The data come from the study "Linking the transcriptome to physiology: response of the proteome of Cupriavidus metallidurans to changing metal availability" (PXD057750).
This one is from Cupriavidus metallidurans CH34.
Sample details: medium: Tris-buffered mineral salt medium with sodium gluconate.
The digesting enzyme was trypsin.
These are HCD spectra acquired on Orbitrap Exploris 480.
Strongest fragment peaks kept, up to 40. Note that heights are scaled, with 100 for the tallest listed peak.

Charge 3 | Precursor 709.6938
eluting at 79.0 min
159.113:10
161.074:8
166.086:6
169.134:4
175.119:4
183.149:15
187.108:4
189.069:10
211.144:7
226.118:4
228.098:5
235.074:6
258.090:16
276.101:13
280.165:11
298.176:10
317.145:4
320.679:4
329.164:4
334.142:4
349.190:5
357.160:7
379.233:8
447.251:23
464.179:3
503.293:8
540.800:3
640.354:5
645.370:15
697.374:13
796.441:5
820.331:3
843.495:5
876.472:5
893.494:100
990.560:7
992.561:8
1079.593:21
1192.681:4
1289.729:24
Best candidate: GMSVM[Oxidation]STGAPISVPVGHGTLGR, probability 99%
PTMs: oxidation on M5; Molecular formula: C89H151N27O29S2; Protein match: ATP synthase subunit beta (atpD, Q1LHL0); Taxon: Cupriavidus metallidurans; Observed mass: 2126.060 Da; Order not fixed by the main ion series: G1-M2, V4-A9, G18-G21
Ion assignments: 893.494 y9, 1289.729 y13, 447.251 y9++, 1079.593 y11, 258.090 b3-H2O, 645.370 y13++, 183.149 PI-CO internal, 276.101 b3, 697.374 y7, 280.165 PIS-H2O internal, 189.069 b2, 159.113 SV-CO internal, 298.176 PIS internal, 992.561 y10, 161.074 a2, 503.293 y5, 211.144 PI internal, 357.160 b4-H2O, 235.074 M[Oxidation]S internal, 796.441 y8, 349.190 y7++, 876.472 y9-NH3, 640.354 y6, 187.108 SV internal, 226.118 GAP internal, 1192.681 y12, 175.119 y1, 334.142 SVM[Oxidation] internal, 320.679 y6++, 317.145 STGA internal, 820.331 b9-H2O